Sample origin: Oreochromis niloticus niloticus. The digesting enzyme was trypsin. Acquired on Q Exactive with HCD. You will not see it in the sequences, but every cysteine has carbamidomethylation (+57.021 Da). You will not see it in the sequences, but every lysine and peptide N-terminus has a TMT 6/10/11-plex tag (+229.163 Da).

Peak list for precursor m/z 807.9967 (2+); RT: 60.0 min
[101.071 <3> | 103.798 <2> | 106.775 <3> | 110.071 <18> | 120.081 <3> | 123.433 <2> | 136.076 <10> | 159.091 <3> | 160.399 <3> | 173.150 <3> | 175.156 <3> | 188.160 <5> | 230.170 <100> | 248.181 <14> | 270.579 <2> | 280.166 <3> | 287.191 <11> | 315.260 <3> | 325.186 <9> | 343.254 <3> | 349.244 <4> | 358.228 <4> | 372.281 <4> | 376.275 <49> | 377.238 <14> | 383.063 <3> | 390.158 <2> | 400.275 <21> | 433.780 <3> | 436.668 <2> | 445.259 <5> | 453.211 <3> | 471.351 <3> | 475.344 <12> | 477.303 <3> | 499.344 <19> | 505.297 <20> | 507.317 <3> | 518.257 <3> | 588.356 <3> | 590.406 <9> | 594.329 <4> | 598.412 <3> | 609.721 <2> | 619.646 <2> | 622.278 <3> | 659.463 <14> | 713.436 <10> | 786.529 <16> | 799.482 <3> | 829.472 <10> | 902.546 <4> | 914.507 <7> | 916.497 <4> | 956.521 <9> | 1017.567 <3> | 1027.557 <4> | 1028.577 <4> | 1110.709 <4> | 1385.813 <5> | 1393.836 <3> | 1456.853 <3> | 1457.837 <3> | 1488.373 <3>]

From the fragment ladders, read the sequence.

A neutral mass of 1613.979 Da follows from the precursor at m/z 807.9967 with charge 2+.

The y series goes from the C-terminus, and its starting value is water plus a proton (19.018):
y1 376.275: +357.257 = K(+229.16)
y2 475.344: +99.069 = V
y4 659.463: +184.119 = a gap (could be A + L/I, in either order)
y6 902.546: +243.083 = a gap (could be D + Q, or E + N, or G + W, in either order)
y7 1017.567: +115.021 = D
MH+ minus the last y ion: 597.42 = an unresolved gap

The b series goes from the N-terminus, and its starting value is a proton (1.007):
b1 287.191: +286.184 = G with the terminal +229.16
b2 400.275: +113.084 = L/I
b3 499.344: +99.069 = V
b4 598.412: +99.068 = V
b5 713.436: +115.024 = D
b7 956.521: +243.085 = a gap (could be D + Q, or E + N, or G + W, in either order)
b8 1027.557: +71.036 = A
Last b ion to MH+ minus water: 569.42 = an unresolved gap

Given the precursor mass, the b ion at 1027.557 and the y ion at 475.344 break bonds that are 113.09 apart: L/I

What the steps support is GLVVD<gap 243.085>ALVK; they leave the rest open. L stands for leucine or isoleucine, which have the same mass.

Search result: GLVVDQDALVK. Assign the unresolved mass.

- QD: calculated 243.086, observed 243.085
The whole peptide comes to 1613.976 Da, against 1613.979 measured.

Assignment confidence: firm, 99%
Annotation:
mz,ion
101.071,imm. Q
230.170,intact tag
287.191,b1
372.281,a2
376.275,y1
400.275,b2
471.351,a3
475.344,y2
499.344,b3
598.412,b4
659.463,y4
713.436,b5
799.482,prec-NH3^2
902.546,y6
956.521,b7
1017.567,y7
1027.557,b8